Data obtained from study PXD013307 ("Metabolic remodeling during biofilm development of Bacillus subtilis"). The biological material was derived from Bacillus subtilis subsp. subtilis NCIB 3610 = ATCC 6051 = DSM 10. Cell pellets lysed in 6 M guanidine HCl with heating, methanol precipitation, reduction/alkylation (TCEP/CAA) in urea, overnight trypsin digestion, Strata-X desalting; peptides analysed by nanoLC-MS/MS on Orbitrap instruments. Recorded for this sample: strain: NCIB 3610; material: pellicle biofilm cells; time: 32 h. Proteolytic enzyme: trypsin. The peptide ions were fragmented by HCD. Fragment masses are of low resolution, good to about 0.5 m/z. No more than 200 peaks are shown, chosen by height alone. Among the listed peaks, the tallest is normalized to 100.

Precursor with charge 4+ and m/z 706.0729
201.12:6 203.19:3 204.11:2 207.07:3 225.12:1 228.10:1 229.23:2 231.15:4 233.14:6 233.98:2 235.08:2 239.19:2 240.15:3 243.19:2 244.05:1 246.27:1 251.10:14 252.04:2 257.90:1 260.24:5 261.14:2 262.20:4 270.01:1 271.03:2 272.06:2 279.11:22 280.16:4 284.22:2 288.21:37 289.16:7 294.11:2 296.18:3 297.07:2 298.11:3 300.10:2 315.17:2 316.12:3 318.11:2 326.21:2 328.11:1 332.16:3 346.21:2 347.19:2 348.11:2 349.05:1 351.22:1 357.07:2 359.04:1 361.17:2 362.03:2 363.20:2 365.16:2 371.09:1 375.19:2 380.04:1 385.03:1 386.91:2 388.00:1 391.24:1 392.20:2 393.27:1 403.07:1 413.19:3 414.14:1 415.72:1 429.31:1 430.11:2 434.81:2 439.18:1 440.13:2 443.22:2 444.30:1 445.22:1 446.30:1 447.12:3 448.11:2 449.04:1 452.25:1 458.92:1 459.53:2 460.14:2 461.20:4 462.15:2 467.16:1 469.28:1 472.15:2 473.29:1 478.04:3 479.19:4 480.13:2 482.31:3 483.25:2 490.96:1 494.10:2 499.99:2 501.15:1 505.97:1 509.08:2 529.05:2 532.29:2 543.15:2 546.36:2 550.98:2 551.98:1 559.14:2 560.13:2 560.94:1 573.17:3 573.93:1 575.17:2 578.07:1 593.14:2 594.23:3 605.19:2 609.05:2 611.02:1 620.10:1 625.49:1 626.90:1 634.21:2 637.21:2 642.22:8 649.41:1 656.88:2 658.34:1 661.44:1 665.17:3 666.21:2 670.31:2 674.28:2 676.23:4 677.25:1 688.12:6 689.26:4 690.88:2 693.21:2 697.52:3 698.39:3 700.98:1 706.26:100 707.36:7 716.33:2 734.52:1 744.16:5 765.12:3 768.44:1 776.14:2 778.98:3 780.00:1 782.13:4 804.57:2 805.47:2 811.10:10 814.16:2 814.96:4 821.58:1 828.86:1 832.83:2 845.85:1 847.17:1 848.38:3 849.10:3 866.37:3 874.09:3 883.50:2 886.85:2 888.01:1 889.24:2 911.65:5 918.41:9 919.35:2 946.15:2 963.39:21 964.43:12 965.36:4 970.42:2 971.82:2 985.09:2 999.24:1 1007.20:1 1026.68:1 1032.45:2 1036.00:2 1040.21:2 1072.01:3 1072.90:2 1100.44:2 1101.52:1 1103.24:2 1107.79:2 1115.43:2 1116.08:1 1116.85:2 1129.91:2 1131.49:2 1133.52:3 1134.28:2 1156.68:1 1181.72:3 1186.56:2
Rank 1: YDISIC(cam)TFGHAGDGNLHPTC(cam)TTDIR
Assignment confidence: very high, 99%
Modifications: carbamidomethylation on C6 and carbamidomethylation on C20
Monoisotopic mass: 2820.2596 Da
Share of listed intensity explained: 23%
From protein: Glycolate oxidase subunit GlcD (glcD, P94535)
Location: 363-387
Measured neutral mass: 2820.262 Da
Order not fixed by the main ion series: Y1-D2, C6-F8, G9-H17, T19-D23, I24-R25
Explained peaks:
mz,ion
288.21,y2
279.11,b2
963.39,y8
251.10,a2
964.43,y8 isotope
811.10,y22^3+
744.16,y20^3+
911.65,y17^2+
461.20,b4-H2O
479.19,b4
482.31,y8^2+
866.37,y7
480.13,b4 isotope
392.20,b3